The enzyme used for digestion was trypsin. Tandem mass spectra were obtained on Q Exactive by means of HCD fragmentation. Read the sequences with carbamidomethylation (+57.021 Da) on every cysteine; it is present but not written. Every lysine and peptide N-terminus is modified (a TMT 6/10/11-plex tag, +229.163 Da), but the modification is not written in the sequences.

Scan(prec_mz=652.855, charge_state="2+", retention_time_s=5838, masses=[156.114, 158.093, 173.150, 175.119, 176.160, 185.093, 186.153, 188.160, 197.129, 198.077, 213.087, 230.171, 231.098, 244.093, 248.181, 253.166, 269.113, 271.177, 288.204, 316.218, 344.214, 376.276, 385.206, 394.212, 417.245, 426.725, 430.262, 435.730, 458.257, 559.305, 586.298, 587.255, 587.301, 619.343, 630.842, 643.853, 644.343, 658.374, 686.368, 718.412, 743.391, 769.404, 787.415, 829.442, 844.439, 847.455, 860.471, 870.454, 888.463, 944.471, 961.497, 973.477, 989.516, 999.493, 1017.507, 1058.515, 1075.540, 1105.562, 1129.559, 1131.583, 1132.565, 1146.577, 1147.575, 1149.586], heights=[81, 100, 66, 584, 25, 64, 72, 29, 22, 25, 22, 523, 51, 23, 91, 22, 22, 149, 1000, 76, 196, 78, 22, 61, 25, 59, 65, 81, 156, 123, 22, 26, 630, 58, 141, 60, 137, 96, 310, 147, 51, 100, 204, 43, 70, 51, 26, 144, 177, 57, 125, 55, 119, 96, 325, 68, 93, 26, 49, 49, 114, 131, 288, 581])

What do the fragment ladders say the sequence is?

For the precursor at m/z 652.855 in charge state 2+, the neutral mass is 1303.695 Da.

Series: y; read from: C-terminus; start: water plus a proton (19.018):
y1 175.119: +156.101 = R
y2 288.204: +113.085 = L/I
y3 417.245: +129.041 = E
y5 619.343: +202.098 = perhaps T + T
y6 718.412: +99.069 = V
y7 847.455: +129.043 = E
y8 961.497: +114.042 = N
Interval from the last y ion to the full peptide (MH+): 343.21 = N with the terminal +229.16

Take a proton (1.007) as the start and read the b series from the N-terminus:
b1 344.214: +343.207 = N with the terminal +229.16
b2 458.257: +114.043 = N
b3 587.301: +129.044 = E
b4 686.368: +99.067 = V
b5 787.415: +101.047 = T
b6 888.463: +101.048 = T
b7 1017.507: +129.044 = E
MH+ minus water minus the last b ion: 269.19 = maybe L/I + R; order not shown

NNEVTTEIR matches; calculated mass 1303.693 Da. The mass differences alone cannot distinguish L from I.

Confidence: very high
Labelled peaks: 175.119: y1, 288.204: y2, 417.245: y3, 619.343: y5, 718.412: y6, 847.455: y7, 961.497: y8, 344.214: b1, 458.257: b2, 587.301: b3, 686.368: b4, 787.415: b5, 888.463: b6, 1017.507: b7, 158.093: y1-NH3, 271.177: y2-NH3, 829.442: y7-H2O, 944.471: y8-NH3, 769.404: b5-H2O, 870.454: b6-H2O, 999.493: b7-H2O, 316.218: a1, 430.262: a2, 559.305: a3, 658.374: a4, 860.471: a6, 989.516: a7, 643.853: parent-H2O^2+, 644.343: parent-NH3^2+, 213.087: internal TE-H2O, 231.098: internal TE, 244.093: internal NE, 230.171: cleaved tag